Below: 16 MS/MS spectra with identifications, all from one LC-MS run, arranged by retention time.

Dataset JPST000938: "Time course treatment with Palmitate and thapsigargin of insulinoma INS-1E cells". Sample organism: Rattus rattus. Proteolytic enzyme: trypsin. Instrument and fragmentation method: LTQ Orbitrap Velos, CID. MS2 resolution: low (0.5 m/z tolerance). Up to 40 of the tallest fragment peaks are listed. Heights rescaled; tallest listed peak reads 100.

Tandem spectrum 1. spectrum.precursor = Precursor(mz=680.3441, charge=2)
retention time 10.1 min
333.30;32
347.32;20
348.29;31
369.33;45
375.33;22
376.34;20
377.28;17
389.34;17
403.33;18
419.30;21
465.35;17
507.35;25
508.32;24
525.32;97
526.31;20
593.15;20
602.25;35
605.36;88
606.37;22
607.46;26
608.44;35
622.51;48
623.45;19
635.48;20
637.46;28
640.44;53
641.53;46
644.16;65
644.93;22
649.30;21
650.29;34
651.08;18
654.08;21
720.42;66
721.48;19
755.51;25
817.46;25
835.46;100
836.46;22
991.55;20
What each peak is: y3 +PPR at 369.33, y4 +R at 525.32, y5 +D at 640.44, y6 +D at 755.51, b1 +(itraq8)-N at 419.30, b3 +AD at 605.36, b4 +D at 720.42, b5 +D at 835.46, b6 +R at 991.55, y4-18 at 507.35, b5-18 at 817.46, y4 M+1 at 526.31, b3 M+1 at 606.37, b4 M+1 at 721.48, b5 M+1 at 836.46
Peptide call: (itraq8)-NADDDRPPR
Posterior probability: 90%

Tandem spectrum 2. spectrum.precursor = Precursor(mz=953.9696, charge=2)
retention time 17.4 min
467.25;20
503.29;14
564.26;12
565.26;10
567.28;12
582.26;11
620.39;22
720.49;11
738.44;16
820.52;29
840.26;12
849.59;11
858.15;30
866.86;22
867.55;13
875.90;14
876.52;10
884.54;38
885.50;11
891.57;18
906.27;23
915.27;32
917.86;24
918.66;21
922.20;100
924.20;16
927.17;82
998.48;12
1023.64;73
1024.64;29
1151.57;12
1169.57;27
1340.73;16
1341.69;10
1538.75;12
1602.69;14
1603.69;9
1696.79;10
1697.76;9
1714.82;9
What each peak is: y3 +YER at 467.25, y4 +D at 582.26, y5 +R at 738.44, b3 +(itraq8)-SID at 620.39, b5 +RD at 891.57, b7 +YD at 1169.57, y4-18 at 564.26, y7-18 at 998.48, b7-18 at 1151.57, b11-18 at 1714.82, b11-18(2+) at 858.15
Peptide call: (itraq8)-SIDRDYDRDYER
Posterior probability: 90%

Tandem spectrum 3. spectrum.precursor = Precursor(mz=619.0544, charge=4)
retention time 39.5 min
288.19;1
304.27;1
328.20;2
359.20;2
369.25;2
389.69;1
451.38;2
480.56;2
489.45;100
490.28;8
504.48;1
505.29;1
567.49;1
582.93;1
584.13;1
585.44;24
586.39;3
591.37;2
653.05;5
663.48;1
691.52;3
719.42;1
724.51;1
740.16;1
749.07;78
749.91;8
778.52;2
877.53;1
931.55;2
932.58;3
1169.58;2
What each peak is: y8(2+) at 489.45, y11(2+) +PDD at 653.05, b7 at 1169.58, b7(2+) at 585.44, b9(2+) +PD at 691.52, b10(2+) +D at 749.07
Peptide call: (itraq8)-SRDDLYDPDDPRDLPHSR
Posterior probability: 90%

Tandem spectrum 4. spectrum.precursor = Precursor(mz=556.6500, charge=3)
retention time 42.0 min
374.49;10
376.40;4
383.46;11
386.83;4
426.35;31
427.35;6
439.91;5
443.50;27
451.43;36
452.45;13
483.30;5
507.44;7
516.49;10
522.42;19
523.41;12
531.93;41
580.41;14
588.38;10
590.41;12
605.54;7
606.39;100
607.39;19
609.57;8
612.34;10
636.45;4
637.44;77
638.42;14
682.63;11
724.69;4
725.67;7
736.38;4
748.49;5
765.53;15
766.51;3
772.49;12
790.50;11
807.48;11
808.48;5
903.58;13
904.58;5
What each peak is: y1 +K(itraq8) at 451.43, y2 +E at 580.41, y3 +G at 637.44, y4 +Q at 765.53, y4(2+) at 383.46, y5(2+) +L at 439.91, y6(2+) +S at 483.30, y7(2+) +P at 531.93, b3 +(itraq8)-DSV at 606.39, b5 +PS at 790.50, b6 +L at 903.58, b7(2+) +Q at 516.49, b9(2+) +GE at 609.57, y4-17 at 748.49, b3-18 at 588.38, b5-18 at 772.49, b5-18(2+) at 386.83, b6-18(2+) at 443.50, b3 M+1 at 607.39, y3 M+1 at 638.42, y4 M+1 at 766.51, b6 M+1 at 904.58
Peptide call: (itraq8)-DSVPSLQGEK(itraq8)
Posterior probability: 99%

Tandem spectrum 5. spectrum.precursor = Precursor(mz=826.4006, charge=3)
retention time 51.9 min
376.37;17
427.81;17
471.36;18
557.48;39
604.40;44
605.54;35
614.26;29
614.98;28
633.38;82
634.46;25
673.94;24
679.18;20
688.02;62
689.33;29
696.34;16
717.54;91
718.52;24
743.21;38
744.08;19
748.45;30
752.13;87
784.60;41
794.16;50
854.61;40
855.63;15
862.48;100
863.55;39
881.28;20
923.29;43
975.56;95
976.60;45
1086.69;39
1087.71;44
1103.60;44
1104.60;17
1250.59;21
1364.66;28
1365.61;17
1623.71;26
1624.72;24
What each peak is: y5 at 633.38, y6 +D at 748.45, y7 +N at 862.48, y8 +L at 975.56, y9 +Q at 1103.60, y10 +F at 1250.59, y11 +N at 1364.66, y14 +SGD at 1623.71, y15(2+) +H at 881.28, b1 +(itraq8)-A at 376.37, b3 +NN at 604.40, b4 +L at 717.54, b5 +H at 854.61, b5(2+) at 427.81, b6(2+) +S at 471.36, b8(2+) +GD at 557.48, b9(2+) +N at 614.26, b10(2+) +F at 688.02, b11(2+) +Q at 752.13, b14(2+) +LND at 923.29, b17(2+) +SEI at 1087.71, y11-18(2+) at 673.94, b10-18(2+) at 679.18, y5 M+1 at 634.46, b4 M+1 at 718.52, b5 M+1 at 855.63, y7 M+1 at 863.55, y8 M+1 at 976.60, y9 M+1 at 1104.60, y11 M+1 at 1365.61, y14 M+1 at 1624.72
Peptide call: (itraq8)-ANNLHSGDNFQLNDSEIER
Posterior probability: 99%

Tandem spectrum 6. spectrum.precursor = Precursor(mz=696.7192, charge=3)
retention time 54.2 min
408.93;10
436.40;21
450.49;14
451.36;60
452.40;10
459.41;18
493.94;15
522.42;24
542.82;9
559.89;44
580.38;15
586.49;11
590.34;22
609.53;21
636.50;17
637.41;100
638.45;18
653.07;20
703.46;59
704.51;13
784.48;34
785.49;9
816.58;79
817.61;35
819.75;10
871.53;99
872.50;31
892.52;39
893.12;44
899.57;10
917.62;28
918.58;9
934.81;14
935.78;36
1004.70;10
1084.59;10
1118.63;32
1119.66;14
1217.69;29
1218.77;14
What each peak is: y1 +K(itraq8) at 451.36, y2 +E at 580.38, y3 +G at 637.41, y4 +M(ox) at 784.48, y5 +S at 871.53, y5(2+) at 436.40, y8 +GGV at 1084.59, y8(2+) at 542.82, y9(2+) +S at 586.49, b3 +(itraq8)-ADV at 590.34, b4 +I at 703.46, b5 +I at 816.58, b5(2+) at 408.93, b6 +T at 917.62, b6(2+) at 459.41, b7 +S at 1004.70, b9 +GG at 1118.63, b9(2+) at 559.89, b10 +V at 1217.69, b10(2+) at 609.53, b11(2+) +S at 653.07, b14(2+) +M(ox)GE at 819.75, b6-18 at 899.57, b7-18(2+) at 493.94, b8-18(2+) at 522.42, y1 M+1 at 452.40, y3 M+1 at 638.45, b4 M+1 at 704.51, y4 M+1 at 785.49, b5 M+1 at 817.61, y5 M+1 at 872.50, b6 M+1 at 918.58, b9 M+1 at 1119.66, b10 M+1 at 1218.77
Peptide call: (itraq8)-ADVIITSGGVSM(ox)GEK(itraq8)
Posterior probability: 99%

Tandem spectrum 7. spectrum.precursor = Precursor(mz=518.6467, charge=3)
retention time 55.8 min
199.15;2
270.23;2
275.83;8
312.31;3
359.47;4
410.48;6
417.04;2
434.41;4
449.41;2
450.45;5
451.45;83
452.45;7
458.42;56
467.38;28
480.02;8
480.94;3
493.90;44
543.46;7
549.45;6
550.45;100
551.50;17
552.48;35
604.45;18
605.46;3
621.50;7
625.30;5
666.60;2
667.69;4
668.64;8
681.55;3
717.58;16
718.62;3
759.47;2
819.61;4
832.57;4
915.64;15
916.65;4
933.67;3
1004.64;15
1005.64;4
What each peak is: y1 +K(itraq8) at 451.45, y2 +V at 550.45, y2(2+) at 275.83, y3 +A at 621.50, b3 +(itraq8)-EGL at 604.45, b4 +I at 717.58, b4(2+) at 359.47, b5 +D at 832.57, b5(2+) at 417.04, b7 +TA at 1004.64, b8(2+) +V at 552.48, y5-18 at 819.61, y5-18(2+) at 410.48, b6-18 at 915.64, b6-18(2+) at 458.42, b7-18(2+) at 493.90, b8-18(2+) at 543.46, y1 M+1 at 452.45, y2 M+1 at 551.50, b3 M+1 at 605.46, b4 M+1 at 718.62, b6-18 M+1 at 916.65, b7 M+1 at 1005.64
Peptide call: (itraq8)-EGLIDTAVK(itraq8)
Posterior probability: 99%

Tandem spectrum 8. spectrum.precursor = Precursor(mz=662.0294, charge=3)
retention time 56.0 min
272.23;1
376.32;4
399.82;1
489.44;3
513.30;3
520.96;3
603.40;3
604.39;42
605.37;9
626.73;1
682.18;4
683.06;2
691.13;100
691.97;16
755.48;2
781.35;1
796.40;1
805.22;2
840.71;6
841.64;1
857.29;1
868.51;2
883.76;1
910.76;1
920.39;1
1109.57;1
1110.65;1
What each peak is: y2 +PR at 272.23, y4 +QL at 513.30, y12(2+) at 691.13, y14(2+) +LD at 805.22, b1 +(itraq8)-A at 376.32, b2 +L at 489.44, b3 +D at 604.39, b3 M+1 at 605.37
Peptide call: (itraq8)-ALDPGGELEREQLPR
Posterior probability: 99%

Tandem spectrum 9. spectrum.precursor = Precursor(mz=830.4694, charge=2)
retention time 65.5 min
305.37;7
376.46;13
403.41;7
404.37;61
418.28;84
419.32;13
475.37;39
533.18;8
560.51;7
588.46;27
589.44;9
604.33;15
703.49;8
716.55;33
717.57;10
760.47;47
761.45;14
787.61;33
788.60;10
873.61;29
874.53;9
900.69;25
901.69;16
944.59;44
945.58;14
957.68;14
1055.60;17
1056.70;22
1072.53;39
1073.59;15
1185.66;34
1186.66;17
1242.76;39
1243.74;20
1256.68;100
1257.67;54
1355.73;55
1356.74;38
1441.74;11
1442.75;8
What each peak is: y4 at 418.28, y5 +D at 533.18, y6 +A at 604.33, y7 +V at 703.49, y8 +G at 760.47, y9 +L at 873.61, y10 +A at 944.59, y11 +Q at 1072.53, y12 +L at 1185.66, y13 +A at 1256.68, b1 +(itraq8)-V at 404.37, b2 +A at 475.37, b3 +L at 588.46, b4 +Q at 716.55, b5 +A at 787.61, b6 +L at 900.69, b7 +G at 957.68, b8 +V at 1056.70, b10 +AD at 1242.76, y11-17 at 1055.60, a1 at 376.46, a3 at 560.51, y4 M+1 at 419.32, b3 M+1 at 589.44, b4 M+1 at 717.57, y8 M+1 at 761.45, b5 M+1 at 788.60, y9 M+1 at 874.53, b6 M+1 at 901.69, y10 M+1 at 945.58, y11 M+1 at 1073.59, y12 M+1 at 1186.66, b10 M+1 at 1243.74, y13 M+1 at 1257.67
Peptide call: (itraq8)-VALQALGVADGGER
Posterior probability: 99%

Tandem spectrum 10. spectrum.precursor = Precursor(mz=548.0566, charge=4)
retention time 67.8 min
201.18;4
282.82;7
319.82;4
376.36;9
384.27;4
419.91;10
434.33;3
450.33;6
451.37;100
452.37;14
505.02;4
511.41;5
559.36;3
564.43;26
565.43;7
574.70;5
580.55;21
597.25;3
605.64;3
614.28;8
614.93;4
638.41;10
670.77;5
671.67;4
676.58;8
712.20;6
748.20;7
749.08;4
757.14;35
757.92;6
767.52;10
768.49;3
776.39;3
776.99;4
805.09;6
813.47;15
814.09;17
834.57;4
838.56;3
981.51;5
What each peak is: y1 +K(itraq8) at 451.37, y2 +I at 564.43, y2(2+) at 282.82, y9(2+) at 676.58, y11(2+) +EA at 776.39, b1 +(itraq8)-A at 376.36, b3 +YV at 638.41, b4 +E at 767.52, b5 +A at 838.56, b5(2+) at 419.91, b8(2+) +NQM(ox) at 614.28, b11(2+) +LGD at 757.14, b12(2+) +L at 813.47, y1-17 at 434.33, a2 at 511.41, y1 M+1 at 452.37, y2 M+1 at 565.43, b4 M+1 at 768.49
Peptide call: (itraq8)-AYVEANQM(ox)LGDLIK(itraq8)
Posterior probability: 90%

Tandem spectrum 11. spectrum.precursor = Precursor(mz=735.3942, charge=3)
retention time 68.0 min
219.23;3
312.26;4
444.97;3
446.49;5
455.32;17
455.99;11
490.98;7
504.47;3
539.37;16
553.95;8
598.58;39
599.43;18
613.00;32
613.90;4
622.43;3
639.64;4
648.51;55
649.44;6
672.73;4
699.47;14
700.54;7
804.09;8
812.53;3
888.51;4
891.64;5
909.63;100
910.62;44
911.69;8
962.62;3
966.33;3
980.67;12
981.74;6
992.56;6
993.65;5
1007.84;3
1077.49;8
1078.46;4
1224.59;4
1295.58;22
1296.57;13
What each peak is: y5 at 598.58, y6 +T at 699.47, y7 +L at 812.53, y8(2+) +P at 455.32, y9 +A at 980.67, y9(2+) at 490.98, y15(3+) at 672.73, b5 at 962.62, b6 +D at 1077.49, b6(2+) at 539.37, b7 +F at 1224.59, b7(2+) at 613.00, b8 +A at 1295.58, b8(2+) at 648.51, b11(2+) +PLT at 804.09, b14(2+) +PNI at 966.33, y8-18 at 891.64, y8-18(2+) at 446.49, y8 or b13(2+) at 909.63, y5 M+1 at 599.43, y6 M+1 at 700.54, y9 M+1 at 981.74, b6 M+1 at 1078.46, b8 M+1 at 1296.57
Peptide call: (ac)-M(ox)NPEK(itraq8)DFAPLTPNIVR
Posterior probability: 99%

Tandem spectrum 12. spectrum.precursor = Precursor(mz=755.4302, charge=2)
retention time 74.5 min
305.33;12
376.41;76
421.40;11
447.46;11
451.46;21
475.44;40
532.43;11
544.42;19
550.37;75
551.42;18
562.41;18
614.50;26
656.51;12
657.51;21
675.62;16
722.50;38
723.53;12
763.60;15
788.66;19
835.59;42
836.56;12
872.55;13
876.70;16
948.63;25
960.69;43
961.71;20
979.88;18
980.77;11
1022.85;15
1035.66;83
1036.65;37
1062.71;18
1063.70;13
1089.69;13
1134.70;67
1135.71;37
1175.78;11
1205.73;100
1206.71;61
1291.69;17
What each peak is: y3 +VFR at 421.40, y4 +E at 550.37, y6 +GD at 722.50, y7 +L at 835.59, y8 +I at 948.63, y9 +S at 1035.66, y10 +V at 1134.70, b1 +(itraq8)-A at 376.41, b2 +V at 475.44, b3 +S at 562.41, b4 +I at 675.62, b5 +L at 788.66, b7 +GD at 960.69, b8 +E at 1089.69, y2-17 at 305.33, y4-18 at 532.43, b3-18 at 544.42, b4-18 at 657.51, a2 at 447.46, y4 M+1 at 551.42, y6 M+1 at 723.53, y7 M+1 at 836.56, b7 M+1 at 961.71, y9 M+1 at 1036.65, y10 M+1 at 1135.71
Peptide call: (itraq8)-AVSILGDEVFR
Posterior probability: 99%

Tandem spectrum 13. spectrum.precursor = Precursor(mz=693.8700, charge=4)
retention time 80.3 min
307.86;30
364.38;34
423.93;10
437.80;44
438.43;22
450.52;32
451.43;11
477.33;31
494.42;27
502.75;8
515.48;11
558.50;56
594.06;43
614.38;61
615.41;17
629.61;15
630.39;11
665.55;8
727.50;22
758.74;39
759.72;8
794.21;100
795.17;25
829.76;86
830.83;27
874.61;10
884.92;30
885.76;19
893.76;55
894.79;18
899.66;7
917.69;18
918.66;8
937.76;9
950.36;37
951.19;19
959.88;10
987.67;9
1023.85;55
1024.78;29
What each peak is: y4 at 515.48, y7 +IRD at 899.66, y7(2+) at 450.52, y11(2+) at 665.55, y13(2+) +EG at 758.74, y14(2+) +A at 794.21, y15(2+) +A at 829.76, y16(2+) +Q at 893.76, y17(2+) +L at 950.36, y18(2+) +F at 1023.85, b2 +(itraq8)-GD at 477.33, b3 +H at 614.38, b3(2+) at 307.86, b4 +I at 727.50, b4(2+) at 364.38, b5 +F at 874.61, b5(2+) at 437.80, b6 +L at 987.67, b6(2+) at 494.42, b7(2+) +Q at 558.50, b8(2+) +A at 594.06, b9(2+) +A at 629.61, b15(2+) at 937.76, b3 M+1 at 615.41
Peptide call: (itraq8)-GDHIFLQAAEGSVEDIRDIVQR
Posterior probability: 99%

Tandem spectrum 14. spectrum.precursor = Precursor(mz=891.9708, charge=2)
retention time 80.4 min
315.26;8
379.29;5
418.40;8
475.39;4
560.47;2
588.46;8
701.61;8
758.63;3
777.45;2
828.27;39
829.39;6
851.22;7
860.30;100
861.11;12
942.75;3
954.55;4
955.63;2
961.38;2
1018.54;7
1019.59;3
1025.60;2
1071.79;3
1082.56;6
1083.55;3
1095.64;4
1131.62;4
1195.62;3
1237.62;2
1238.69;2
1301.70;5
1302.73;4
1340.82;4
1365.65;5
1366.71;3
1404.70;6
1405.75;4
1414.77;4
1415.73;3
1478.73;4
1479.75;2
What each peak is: y3 +GM(ox)R at 379.29, y8 at 954.55, y9 +A at 1025.60, y10 +G at 1082.56, y11 +L at 1195.62, y13 +GL at 1365.65, b1 +(itraq8)-L at 418.40, b2 +G at 475.39, b3 +L at 588.46, b4 +L at 701.61, b5 +G at 758.63, b7 +AL at 942.75, b11 at 1404.70, b8-18 at 1071.79, a3 at 560.47, y8 M+1 at 955.63, y10 M+1 at 1083.55, y13 M+1 at 1366.71, b11 M+1 at 1405.75
Peptide call: (itraq8)-LGLLGALM(ox)AEDGM(ox)R
Posterior probability: 99%

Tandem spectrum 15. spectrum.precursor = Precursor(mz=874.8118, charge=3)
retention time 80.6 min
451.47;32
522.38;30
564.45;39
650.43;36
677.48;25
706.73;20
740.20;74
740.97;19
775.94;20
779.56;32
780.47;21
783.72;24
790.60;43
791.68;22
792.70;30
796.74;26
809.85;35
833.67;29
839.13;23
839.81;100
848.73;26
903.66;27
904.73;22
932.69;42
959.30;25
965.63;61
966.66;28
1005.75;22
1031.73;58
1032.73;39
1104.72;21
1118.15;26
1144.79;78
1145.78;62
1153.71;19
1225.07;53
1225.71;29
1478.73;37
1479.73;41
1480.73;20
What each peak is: y5 at 650.43, y6 +E at 779.56, y8 +LL at 1005.75, y12 at 1478.73, y12(2+) at 740.20, y13(2+) +L at 796.74, b3 +(itraq8)-TSA at 564.45, b4 +L at 677.48, b5 +L at 790.60, b6 +L at 903.66, b7 +Q at 1031.73, b8 +L at 1144.79, b12(2+) at 809.85, b19(2+) at 1225.07, y6 M+1 at 780.47, b5 M+1 at 791.68, b7 M+1 at 1032.73, b8 M+1 at 1145.78, y12 M+1 at 1479.73
Peptide call: (itraq8)-TSALLLQLPDNM(ox)LLESM(ox)QIR
Posterior probability: 90%

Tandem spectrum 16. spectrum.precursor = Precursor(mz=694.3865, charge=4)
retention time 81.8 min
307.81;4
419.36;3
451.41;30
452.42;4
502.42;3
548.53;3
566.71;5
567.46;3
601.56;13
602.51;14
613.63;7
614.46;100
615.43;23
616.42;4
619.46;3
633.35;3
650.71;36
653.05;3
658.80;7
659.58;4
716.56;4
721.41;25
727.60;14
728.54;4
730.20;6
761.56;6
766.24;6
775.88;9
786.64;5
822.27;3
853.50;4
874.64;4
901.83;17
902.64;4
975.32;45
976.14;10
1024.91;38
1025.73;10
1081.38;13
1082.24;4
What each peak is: y1 +K(itraq8) at 451.41, y2 +Y at 614.46, y2(2+) at 307.81, y3 +L at 727.60, y9(2+) at 730.20, y10(2+) +L at 786.64, y11(2+) +A at 822.27, b1 +(itraq8)-N at 419.36, b3 +TV at 619.46, b5 +AA at 761.56, b6 +I at 874.64, b11(2+) at 716.56, b12(2+) +V at 766.24, b14(2+) +DR at 901.83, b15(2+) +M(ox) at 975.32, b16(2+) +V at 1024.91, b17(2+) +L at 1081.38, b9(2+) or b3-17 at 602.51, y1 M+1 at 452.42, y2 M+1 at 615.43, y3 M+1 at 728.54
Peptide call: (itraq8)-NTVAAIEEALDVDRM(ox)VLYK(itraq8)
Posterior probability: 99%